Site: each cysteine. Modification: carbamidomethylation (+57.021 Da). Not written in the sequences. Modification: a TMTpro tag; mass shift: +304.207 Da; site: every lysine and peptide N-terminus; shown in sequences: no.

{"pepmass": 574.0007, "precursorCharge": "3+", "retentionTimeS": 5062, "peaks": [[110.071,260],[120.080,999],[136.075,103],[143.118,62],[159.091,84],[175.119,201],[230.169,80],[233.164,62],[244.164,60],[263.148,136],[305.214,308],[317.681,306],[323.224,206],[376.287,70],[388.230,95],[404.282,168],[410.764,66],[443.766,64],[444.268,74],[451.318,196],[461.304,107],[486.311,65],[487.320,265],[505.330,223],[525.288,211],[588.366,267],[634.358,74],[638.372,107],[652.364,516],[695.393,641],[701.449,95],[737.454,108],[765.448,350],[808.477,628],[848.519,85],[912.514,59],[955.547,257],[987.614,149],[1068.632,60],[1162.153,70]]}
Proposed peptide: VTM[+15.9949]LFLGLHNVR
Assignment confidence: 99%
Modifications: oxidation on M3
Precursor mass error: -1.4 ppm
Cleavages seen: 10 of 11
Species: Homo sapiens
Stretches of unproven order: N10-V11
Peaks accounted for:
ion	m/z
imm(H)	110.071
imm(F)	120.080
y1	175.119
y4²⁺	263.148
whole tag	305.214
a1	376.287
y3	388.230
b1	404.282
b2-H2O	487.320
b2	505.330
y4	525.288
b3-CH4SO	588.366
b3-H2O	634.358
y5	638.372
b3	652.364
y6	695.393
b4-CH4SO	701.449
a4	737.454
b4	765.448
y7	808.477
b5-CH4SO	848.519
b5	912.514
y8	955.547
y9	1068.632

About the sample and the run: The sample under study is from Homo sapiens. The proteins had been digested by trypsin. Acquisition details: instrument Orbitrap Exploris 480, fragmentation HCD.